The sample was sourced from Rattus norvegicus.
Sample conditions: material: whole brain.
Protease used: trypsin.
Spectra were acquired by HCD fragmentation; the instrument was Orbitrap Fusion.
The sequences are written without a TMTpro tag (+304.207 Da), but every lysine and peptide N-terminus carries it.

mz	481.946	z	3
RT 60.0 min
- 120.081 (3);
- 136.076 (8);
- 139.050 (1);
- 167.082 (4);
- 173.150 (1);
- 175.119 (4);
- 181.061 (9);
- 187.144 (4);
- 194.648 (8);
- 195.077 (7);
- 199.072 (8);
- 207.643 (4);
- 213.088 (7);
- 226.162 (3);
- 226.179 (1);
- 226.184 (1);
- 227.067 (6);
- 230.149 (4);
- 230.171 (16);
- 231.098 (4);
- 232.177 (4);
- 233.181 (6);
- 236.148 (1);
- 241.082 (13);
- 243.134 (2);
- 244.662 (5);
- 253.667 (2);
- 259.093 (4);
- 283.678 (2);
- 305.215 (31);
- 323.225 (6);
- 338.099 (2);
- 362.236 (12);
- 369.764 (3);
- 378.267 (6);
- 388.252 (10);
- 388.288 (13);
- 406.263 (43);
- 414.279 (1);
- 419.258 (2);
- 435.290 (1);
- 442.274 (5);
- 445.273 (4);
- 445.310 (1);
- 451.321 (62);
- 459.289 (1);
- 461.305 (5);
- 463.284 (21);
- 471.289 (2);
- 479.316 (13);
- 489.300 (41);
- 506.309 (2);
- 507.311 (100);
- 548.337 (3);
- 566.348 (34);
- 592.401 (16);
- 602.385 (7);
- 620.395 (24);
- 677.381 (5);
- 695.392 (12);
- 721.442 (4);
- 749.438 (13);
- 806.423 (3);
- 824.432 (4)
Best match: TTIEEDK, 98%
Elemental formula: C50[13C]14H108N10[15N]4O22
Theoretical neutral mass: 1442.8114 Da
Explained intensity: 69%
Bond coverage: 6 of 6
Observed mass: 1442.816 Da
Ions assigned: {"y1": 451.32, "y1(2+)": 226.16, "y2": 566.35, "y2(2+)": 283.68, "y3": 695.39, "y4": 824.43, "b1": 406.26, "b2": 507.31, "b3": 620.40, "b4": 749.44, "y2-H2O": 548.34, "y3-H2O": 677.38, "y4-H2O": 806.42, "b2-H2O": 489.30, "b3-H2O": 602.39, "a1": 378.27, "a2": 479.32, "a3": 592.40, "a4": 721.44, "int. EE-CO": 231.10, "int. EE-H2O": 241.08, "int. IE": 243.13, "int. EE": 259.09, "tag ion": 305.22}